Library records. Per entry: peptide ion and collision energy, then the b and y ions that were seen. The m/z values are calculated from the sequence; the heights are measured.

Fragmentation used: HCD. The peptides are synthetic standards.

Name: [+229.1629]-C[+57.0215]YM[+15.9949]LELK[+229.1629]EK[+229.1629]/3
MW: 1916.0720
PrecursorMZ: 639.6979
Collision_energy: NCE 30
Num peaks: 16
376.276 529 y1
390.201 350 b1
431.792 170 y3++
488.334 999 y4++
505.318 270 y2
552.855 160 y5++
553.264 130 b2
682.915 110 y7++
700.300 80 b3
706.888 200 b7++
764.446 270 y8++
771.409 190 b8++
862.576 110 y3
942.426 240 b5
975.660 60 y4
1055.510 70 b6

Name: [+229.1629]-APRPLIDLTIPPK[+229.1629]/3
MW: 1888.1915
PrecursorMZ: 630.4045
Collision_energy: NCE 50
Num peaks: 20
237.168 70 y2++
277.684 60 b3++
285.694 20 y3++
301.207 430 b1
326.211 20 b4++
376.276 879 y1
382.753 40 b5++
473.328 999 y2
496.808 689 b7++
553.350 50 b8++
554.361 70 b3
570.381 240 y3
603.874 20 b9++
651.414 20 b4
746.477 20 y11++
764.498 60 b5
877.582 30 b6
992.609 360 b7
1105.693 40 b8
1206.741 20 b9

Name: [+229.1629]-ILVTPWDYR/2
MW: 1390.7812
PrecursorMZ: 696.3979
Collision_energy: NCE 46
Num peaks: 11
175.119 410 y1
338.182 999 y2
343.254 470 b1
453.209 20 y3
456.338 460 b2
555.407 230 b3
656.454 120 b4
736.341 60 y5
837.389 10 y6
936.457 20 y7
1049.542 30 y8

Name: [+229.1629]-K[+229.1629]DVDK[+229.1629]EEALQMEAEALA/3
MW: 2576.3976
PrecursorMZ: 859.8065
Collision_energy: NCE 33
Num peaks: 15
203.139 297 y2
351.731 216 b2++
458.779 270 b4++
587.428 108 b1
701.929 108 b6++
766.450 405 b7++
801.969 405 b8++
858.511 675 b9++
916.550 162 b4
922.540 999 b10++
988.060 351 b11++
1052.582 621 b12++
1088.100 432 b13++
1152.622 729 b14++
1188.140 351 b15++

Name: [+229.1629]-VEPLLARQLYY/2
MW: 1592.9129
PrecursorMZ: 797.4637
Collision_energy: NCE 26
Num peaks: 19
182.081 40 y1
329.239 509 b1
345.145 120 y2
458.281 999 b2
504.824 260 b7++
555.334 40 b3
568.853 100 b8++
625.395 310 b9++
668.418 170 b4
706.927 749 b10++
742.388 40 y5
781.502 290 b5
813.425 110 y6
852.539 130 b6
926.509 60 y7
1008.640 40 b7
1136.646 919 y9
1249.783 50 b9
1265.689 450 y10

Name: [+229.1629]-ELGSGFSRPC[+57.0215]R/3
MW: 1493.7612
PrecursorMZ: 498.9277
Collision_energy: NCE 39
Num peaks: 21
175.119 460 y1
216.605 130 y3++
294.655 30 y4++
335.150 70 y2
338.171 60 y5++
359.213 480 b1
411.706 30 y6++
432.202 999 y3
440.216 50 y7++
472.297 240 b2
483.732 60 y8++
512.243 230 y9++
529.318 410 b3
532.290 190 b8++
568.785 609 y10++
616.350 300 b4
660.832 220 b10++
673.372 879 b5
820.440 150 b6
907.472 40 b7
1023.479 20 y9

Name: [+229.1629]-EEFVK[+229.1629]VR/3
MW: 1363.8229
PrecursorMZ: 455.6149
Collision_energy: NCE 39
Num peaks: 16
175.119 839 y1
274.187 80 y2
316.226 30 y3++
359.213 210 b1
365.760 50 y4++
439.295 270 y5++
488.255 599 b2
503.816 260 y6++
546.329 999 b5++
595.863 350 b6++
631.445 50 y3
635.324 450 b3
730.514 30 y4
734.392 160 b4
877.582 20 y5
1006.625 40 y6

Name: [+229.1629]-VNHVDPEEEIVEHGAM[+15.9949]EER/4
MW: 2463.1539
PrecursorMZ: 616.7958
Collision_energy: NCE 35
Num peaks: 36
175.119 170 y1
290.674 709 b3++
304.162 240 y2
329.239 120 b1
340.208 100 b4++
397.722 999 b5++
423.182 130 y7++
433.204 40 y3
443.282 929 b2
446.248 30 b6++
487.703 20 y8++
510.769 110 b7++
537.238 30 y9++
557.582 50 y14+++
575.291 180 b8++
580.340 829 b3
586.295 20 b13+++
593.780 40 y10++
639.812 480 b9++
651.277 40 y5
658.301 10 y11++
679.409 100 b4
696.354 90 b10++
708.298 260 y6
722.822 60 y12++
787.344 40 y13++
794.436 390 b5
835.870 140 y14++
845.357 180 y7
893.383 60 y15++
974.400 170 y8
1073.468 140 y9
1186.552 40 y10
1278.616 20 b9
1315.595 30 y11
1444.637 20 y12

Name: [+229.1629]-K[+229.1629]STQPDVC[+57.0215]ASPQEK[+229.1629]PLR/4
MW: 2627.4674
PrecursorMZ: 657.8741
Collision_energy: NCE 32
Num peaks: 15
175.119 166 y1
371.760 333 y4++
388.258 333 b3++
452.287 999 b4++
548.837 166 y7++
558.327 833 b6++
575.977 166 y13+++
607.861 333 b7++
687.876 166 b8++
707.887 333 y10++
748.747 166 b14+++
757.422 500 y11++
766.911 333 b10++
818.792 166 b16+++
863.461 666 y13++

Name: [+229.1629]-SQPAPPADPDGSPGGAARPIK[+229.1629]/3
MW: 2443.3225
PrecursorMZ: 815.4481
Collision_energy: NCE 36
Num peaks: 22
317.202 90 b1
376.276 50 y1
445.261 300 b2
542.314 40 b3
548.345 120 y9++
586.413 80 y3
591.861 20 y10++
613.351 320 b4
620.372 529 y11++
726.412 999 y13++
783.925 10 y14++
867.970 60 y16++
878.493 20 b7
916.497 380 y17++
952.015 20 y18++
993.520 290 b8
1000.542 90 y19++
1095.684 90 y9
1182.716 20 y10
1205.600 60 b10
1239.737 50 y11
1451.817 100 y13

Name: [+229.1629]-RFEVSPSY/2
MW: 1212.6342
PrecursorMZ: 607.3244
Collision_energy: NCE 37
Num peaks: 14
182.081 333 y1
269.113 555 y2
366.166 694 y3
381.229 194 b4++
386.271 263 b1
424.745 707 b5++
453.198 125 y4
473.271 361 b6++
516.787 416 b7++
533.340 97 b2
662.382 999 b3
761.451 430 b4
848.483 680 b5
1032.568 125 b7

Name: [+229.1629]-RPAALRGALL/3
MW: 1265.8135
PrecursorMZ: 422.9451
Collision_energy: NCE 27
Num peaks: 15
132.102 999 y1
193.639 555 b1++
245.186 222 y2
313.203 74 b4++
386.271 222 b1
441.282 222 y9++
447.795 111 b6++
511.825 74 b8++
554.361 148 b3
568.367 148 b9++
625.398 222 b4
642.430 185 y6
713.467 185 y7
784.504 74 y8
881.557 222 y9

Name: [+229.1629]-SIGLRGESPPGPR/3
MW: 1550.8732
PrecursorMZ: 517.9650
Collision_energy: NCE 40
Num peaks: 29
175.119 350 y1
213.627 40 y4++
262.153 170 y5++
272.172 80 y2
305.669 10 y6++
317.202 190 b1
329.193 80 y3
378.750 170 b5++
407.261 40 b6++
426.246 480 y4
430.286 180 b2
471.782 420 b7++
476.752 40 y9++
487.308 639 b3
515.298 999 b8++
523.299 599 y5
561.804 100 y11++
563.825 120 b9++
600.392 270 b4
610.331 500 y6
612.351 170 b10++
618.346 90 y12++
640.862 569 b11++
689.388 140 b12++
942.557 20 b7
952.496 10 y9
1029.589 30 b8
1122.601 20 y11
1280.716 10 b11

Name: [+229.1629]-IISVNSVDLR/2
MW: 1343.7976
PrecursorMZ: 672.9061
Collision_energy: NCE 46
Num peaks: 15
175.119 460 y1
288.203 999 y2
343.254 330 b1
403.230 20 y3
456.338 160 b2
543.370 230 b3
589.330 20 y5
642.439 80 b4
703.373 10 y6
756.482 90 b5
802.442 10 y7
843.514 40 b6
889.474 30 y8
1002.558 30 y9
1057.609 10 b8